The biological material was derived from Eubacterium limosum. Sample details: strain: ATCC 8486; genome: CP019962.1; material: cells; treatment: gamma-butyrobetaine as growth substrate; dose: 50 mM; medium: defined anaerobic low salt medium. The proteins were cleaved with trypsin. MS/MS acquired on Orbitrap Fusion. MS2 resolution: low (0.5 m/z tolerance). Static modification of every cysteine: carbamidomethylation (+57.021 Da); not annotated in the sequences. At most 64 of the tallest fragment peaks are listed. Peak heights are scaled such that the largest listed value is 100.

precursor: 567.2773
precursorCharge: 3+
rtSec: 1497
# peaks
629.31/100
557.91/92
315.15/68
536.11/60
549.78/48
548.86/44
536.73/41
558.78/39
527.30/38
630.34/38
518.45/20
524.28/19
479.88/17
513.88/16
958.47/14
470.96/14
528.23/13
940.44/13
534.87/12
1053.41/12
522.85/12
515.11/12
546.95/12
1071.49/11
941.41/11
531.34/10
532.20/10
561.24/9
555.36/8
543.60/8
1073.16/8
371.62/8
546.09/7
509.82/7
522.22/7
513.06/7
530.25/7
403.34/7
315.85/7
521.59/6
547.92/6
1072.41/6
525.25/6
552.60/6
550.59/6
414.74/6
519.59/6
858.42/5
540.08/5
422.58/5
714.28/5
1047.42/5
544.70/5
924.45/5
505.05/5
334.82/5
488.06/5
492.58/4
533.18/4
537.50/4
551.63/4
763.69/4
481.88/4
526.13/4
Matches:
  ENQKDVEDIPEEVR (secure)
Chemical formula: C70H114N20O29
Calculated mass: 1698.8061 Da
Precursor mass error: +2.4 ppm
Share of listed intensity explained: 43%
Taxon: Eubacterium limosum
Observed mass: 1698.810 Da
Order not fixed by the main ion series: N2-D5, E7-D8, P10-E11, E12-R14
Peak identities:
y5++	315.15
y3	403.34
b8-H2O++	470.96
b8++	479.88
y13+++	524.28
b9-H2O++	527.30
b9++	536.11
y9++	543.60
prec-H2O+++	561.24
y5	629.31
y5 isotope	630.34
b6	714.28
b8-H2O	940.44
b8	958.47
b9-H2O	1053.41
b9	1071.49
b9 isotope	1072.41